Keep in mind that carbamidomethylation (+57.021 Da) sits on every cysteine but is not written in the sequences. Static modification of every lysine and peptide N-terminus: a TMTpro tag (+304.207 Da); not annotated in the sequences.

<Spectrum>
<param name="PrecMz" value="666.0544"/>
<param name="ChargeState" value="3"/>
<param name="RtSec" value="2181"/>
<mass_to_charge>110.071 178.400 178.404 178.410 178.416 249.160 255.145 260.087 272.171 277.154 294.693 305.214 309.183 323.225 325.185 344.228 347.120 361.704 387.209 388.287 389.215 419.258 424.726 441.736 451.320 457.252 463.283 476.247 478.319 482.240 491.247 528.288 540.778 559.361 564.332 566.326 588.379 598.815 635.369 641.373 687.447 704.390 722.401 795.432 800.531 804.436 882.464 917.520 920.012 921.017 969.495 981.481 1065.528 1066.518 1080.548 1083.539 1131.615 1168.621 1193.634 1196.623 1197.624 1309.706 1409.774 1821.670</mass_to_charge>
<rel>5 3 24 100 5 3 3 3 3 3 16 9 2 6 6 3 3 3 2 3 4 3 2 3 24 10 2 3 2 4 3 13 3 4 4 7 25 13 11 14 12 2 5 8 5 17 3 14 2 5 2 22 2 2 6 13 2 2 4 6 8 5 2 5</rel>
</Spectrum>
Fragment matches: 451.320 y1, 588.379 y2, 294.693 y2++, 687.447 y3, 344.228 y3++, 800.531 y4, 419.258 b1, 566.326 b2, 795.432 b4, 882.464 b5, 969.495 b6, 1083.539 b7, 1196.623 b8, 1309.706 b9, 1065.528 b7-H2O, 1066.518 b7-NH3, 1168.621 a8, 110.071 imm(H), 305.214 intact tag, 1197.624 b8 isotope
Top candidate: NFTQSSNLIVHK - 0.99
Precursor mass error: +0.8 ppm | Share of listed intensity explained: 31% | Taxon: Homo sapiens | Neutral mass: 1995.141 Da

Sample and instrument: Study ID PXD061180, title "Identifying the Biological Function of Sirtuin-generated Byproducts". Species sampled: Homo sapiens. Sample conditions: strain: HCT116; material: cell lysate; extract: soluble fraction after 48-58 °C heat gradient; multiplexed treatments: water control, O-acetyl-ADP-ribose, ADP-ribose, nicotinamide, NAD, AMP (1 mM each). Proteolytic enzyme: trypsin. Spectra were acquired by HCD fragmentation; the instrument was Orbitrap Fusion Lumos.